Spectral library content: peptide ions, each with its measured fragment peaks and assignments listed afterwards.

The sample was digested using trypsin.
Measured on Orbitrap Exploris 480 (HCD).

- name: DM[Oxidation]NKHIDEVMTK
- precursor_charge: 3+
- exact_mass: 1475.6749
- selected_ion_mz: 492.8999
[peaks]
Mz 101.071 | I 11 / Mz 102.055 | I 13 | assignment immonium E / Mz 104.053 | I 14 | assignment immonium M / Mz 105.066 | I 9 / Mz 110.071 | I 23 | assignment immonium H / Mz 120.081 | I 23 / Mz 129.102 | I 100 | assignment y1-H2O / Mz 130.086 | I 31 | assignment y1-NH3 / Mz 136.076 | I 20 / Mz 147.113 | I 50 | assignment y1 /
Mz 159.077 | I 8 / Mz 171.076 | I 21 / Mz 175.119 | I 9 / Mz 182.044 | I 12 / Mz 192.077 | I 8 / Mz 199.071 | I 9 | assignment b2-CH4SO / Mz 201.124 | I 9 / Mz 209.103 | I 37 / Mz 216.097 | I 28 / Mz 218.150 | I 8 /
Mz 219.079 | I 16 / Mz 248.160 | I 17 | assignment y2 / Mz 280.140 | I 8 / Mz 379.201 | I 8 | assignment y3 / Mz 433.223 | I 8 / Mz 435.688 | I 8 | assignment b7^2+ / Mz 451.238 | I 33 / Mz 451.569 | I 47 / Mz 454.555 | I 19 | assignment y11^3+ / Mz 456.770 | I 19 /
Mz 460.235 | I 16 / Mz 465.562 | I 9 / Mz 465.895 | I 13 / Mz 471.566 | I 54 | assignment p-CH4SO^3+ / Mz 474.774 | I 11 / Mz 484.254 | I 12 / Mz 484.745 | I 10 / Mz 486.758 | I 10 / Mz 486.896 | I 15 | assignment p-H2O^3+ / Mz 487.233 | I 35 /
Mz 494.743 | I 8 / Mz 500.211 | I 14 | assignment b8^2+ / Mz 535.751 | I 10 / Mz 549.748 | I 12 | assignment b9^2+ / Mz 560.268 | I 9 / Mz 569.310 | I 8 / Mz 581.823 | I 8 / Mz 586.289 | I 8 / Mz 607.309 | I 18 | assignment y5 / Mz 608.298 | I 13 /
Mz 615.808 | I 11 / Mz 623.306 | I 9 / Mz 624.255 | I 14 | assignment b5-H2O / Mz 653.343 | I 9 / Mz 660.856 | I 7 / Mz 671.309 | I 8 / Mz 674.331 | I 7 / Mz 704.445 | I 10 / Mz 722.336 | I 26 | assignment y6 / Mz 738.326 | I 12 | assignment b6-NH3 /
Mz 770.375 | I 9 / Mz 774.478 | I 8 / Mz 775.474 | I 31 / Mz 835.429 | I 9 | assignment y7
Conf.: 0.90
Also possible: DMNKH[Oxidation]IDEVMTK [0.10]

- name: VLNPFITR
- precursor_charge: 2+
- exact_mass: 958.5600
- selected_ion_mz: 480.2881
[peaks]
Mz 101.071 | I 7 / Mz 102.055 | I 8 / Mz 104.053 | I 24 / Mz 110.071 | I 8 / Mz 120.081 | I 77 | assignment immonium F / Mz 129.102 | I 36 / Mz 130.086 | I 13 / Mz 136.075 | I 17 / Mz 143.118 | I 6 / Mz 147.113 | I 32 /
Mz 157.097 | I 36 / Mz 167.081 | I 13 / Mz 175.119 | I 20 | assignment y1 / Mz 185.092 | I 9 / Mz 185.165 | I 74 | assignment a2 / Mz 187.144 | I 34 | assignment int IT-CO / Mz 199.180 | I 6 / Mz 201.123 | I 9 / Mz 205.100 | I 35 / Mz 213.159 | I 44 | assignment b2 /
Mz 215.138 | I 14 | assignment int IT / Mz 228.134 | I 11 | assignment int LN / Mz 233.095 | I 13 / Mz 244.166 | I 6 / Mz 260.196 | I 7 / Mz 262.113 | I 7 / Mz 267.115 | I 13 / Mz 276.165 | I 10 | assignment y2 / Mz 277.119 | I 9 / Mz 294.181 | I 6 /
Mz 317.188 | I 26 | assignment y5^2+ / Mz 327.203 | I 9 | assignment b3 / Mz 357.183 | I 15 / Mz 360.711 | I 8 / Mz 389.247 | I 13 | assignment y3 / Mz 416.213 | I 16 / Mz 423.263 | I 7 / Mz 440.179 | I 6 / Mz 451.265 | I 9 / Mz 462.236 | I 20 /
Mz 536.319 | I 13 | assignment y4 / Mz 552.303 | I 6 / Mz 555.361 | I 10 / Mz 580.309 | I 13 / Mz 599.376 | I 14 / Mz 619.359 | I 10 / Mz 620.372 | I 6 / Mz 633.371 | I 100 | assignment y5 / Mz 662.353 | I 7 / Mz 665.350 | I 10 /
Mz 699.369 | I 11 / Mz 702.380 | I 6 / Mz 727.376 | I 58 / Mz 730.386 | I 6 | assignment y6-NH3 / Mz 731.393 | I 6 / Mz 743.461 | I 10 / Mz 744.469 | I 16 / Mz 747.414 | I 88 | assignment y6 / Mz 758.378 | I 8 / Mz 812.490 | I 9 /
Mz 828.413 | I 13 / Mz 860.498 | I 13 | assignment y7 / Mz 862.471 | I 8 / Mz 871.470 | I 10
Conf.: 0.99

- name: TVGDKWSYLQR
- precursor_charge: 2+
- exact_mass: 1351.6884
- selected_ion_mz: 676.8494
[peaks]
Mz 110.071 | I 7 / Mz 129.102 | I 59 / Mz 130.086 | I 11 / Mz 131.081 | I 6 / Mz 133.043 | I 9 / Mz 136.075 | I 8 | assignment immonium Y / Mz 147.112 | I 29 / Mz 157.133 | I 5 / Mz 159.076 | I 18 / Mz 173.128 | I 41 | assignment a2 /
Mz 175.119 | I 9 | assignment y1 / Mz 201.123 | I 18 | assignment b2 / Mz 217.081 | I 10 / Mz 228.097 | I 8 / Mz 242.185 | I 8 / Mz 246.108 | I 14 / Mz 283.140 | I 5 / Mz 307.143 | I 30 / Mz 316.150 | I 8 / Mz 339.129 | I 7 /
Mz 347.154 | I 5 / Mz 357.140 | I 23 / Mz 373.171 | I 9 | assignment b4 / Mz 375.150 | I 30 / Mz 446.224 | I 16 / Mz 456.207 | I 15 / Mz 460.255 | I 5 / Mz 470.207 | I 13 / Mz 474.218 | I 26 / Mz 488.239 | I 5 /
Mz 490.767 | I 8 | assignment y7^2+ / Mz 492.188 | I 5 / Mz 554.296 | I 8 / Mz 559.309 | I 6 / Mz 569.291 | I 11 / Mz 576.791 | I 23 | assignment y9^2+ / Mz 579.326 | I 5 | assignment y4 / Mz 587.302 | I 13 / Mz 597.812 | I 23 / Mz 620.285 | I 11 /
Mz 626.323 | I 24 | assignment y10^2+ / Mz 631.337 | I 5 / Mz 638.295 | I 100 / Mz 644.834 | I 5 / Mz 654.834 | I 7 / Mz 659.347 | I 8 / Mz 666.356 | I 23 | assignment y5 / Mz 667.841 | I 27 | assignment p-H2O^2+ / Mz 712.361 | I 5 / Mz 715.399 | I 5 /
Mz 748.379 | I 5 / Mz 766.390 | I 52 / Mz 852.434 | I 38 | assignment y6 / Mz 879.474 | I 63 / Mz 883.494 | I 5 / Mz 978.542 | I 29 / Mz 980.527 | I 11 | assignment y7 / Mz 997.481 | I 8 / Mz 1041.496 | I 6 / Mz 1046.549 | I 14 /
Mz 1107.584 | I 10 / Mz 1152.576 | I 33 | assignment y9 / Mz 1194.620 | I 6 / Mz 1206.580 | I 8
Conf.: 0.99